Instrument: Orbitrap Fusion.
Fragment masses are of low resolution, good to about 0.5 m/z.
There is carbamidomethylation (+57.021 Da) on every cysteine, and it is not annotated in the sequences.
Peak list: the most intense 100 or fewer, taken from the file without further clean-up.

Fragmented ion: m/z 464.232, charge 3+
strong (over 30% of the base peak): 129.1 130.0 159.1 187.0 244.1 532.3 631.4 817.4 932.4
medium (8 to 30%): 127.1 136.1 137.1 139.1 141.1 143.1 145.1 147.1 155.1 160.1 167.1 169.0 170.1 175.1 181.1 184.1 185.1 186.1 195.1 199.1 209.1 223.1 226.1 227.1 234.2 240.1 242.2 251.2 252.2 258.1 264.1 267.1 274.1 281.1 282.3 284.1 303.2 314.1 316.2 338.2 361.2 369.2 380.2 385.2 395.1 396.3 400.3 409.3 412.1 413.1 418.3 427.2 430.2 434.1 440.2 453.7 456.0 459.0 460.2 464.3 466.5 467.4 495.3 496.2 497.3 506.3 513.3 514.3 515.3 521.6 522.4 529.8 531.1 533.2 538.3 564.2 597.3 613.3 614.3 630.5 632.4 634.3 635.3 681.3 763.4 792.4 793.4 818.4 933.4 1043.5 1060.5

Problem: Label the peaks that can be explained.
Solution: y1 +K[Label:13C(6)15N(2)] 155.1, y2 +P 252.2, y3 +R[Label:13C(6)15N(4)] 418.3, y4 +N 532.3, y5 +V 631.4, y6 +W 817.4, y6(2+) 409.3, y7 +D 932.4, y8 +Q 1060.5, b2 +GS 145.1, b8(2+) 430.2, y1-H2O 137.1, y2-H2O 234.2, y4-H2O 514.3, y5-H2O 613.3, b3-H2O 184.1, imm(W) 159.1, y4 isotope 533.2, y5 isotope 632.4, y6 isotope 818.4, y7 isotope 933.4

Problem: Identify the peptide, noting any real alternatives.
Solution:
1. GSGEQDWVNR[Label:13C(6)15N(4)]PK[Label:13C(6)15N(2)]: 0.99

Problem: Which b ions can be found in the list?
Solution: b2 and b8.

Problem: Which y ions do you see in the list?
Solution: y1, y2, y3, y4, y5, y6, y7 and y8.

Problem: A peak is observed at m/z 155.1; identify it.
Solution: Ion y1 is the peak at m/z 155.1: the last residue (K), charge 1+.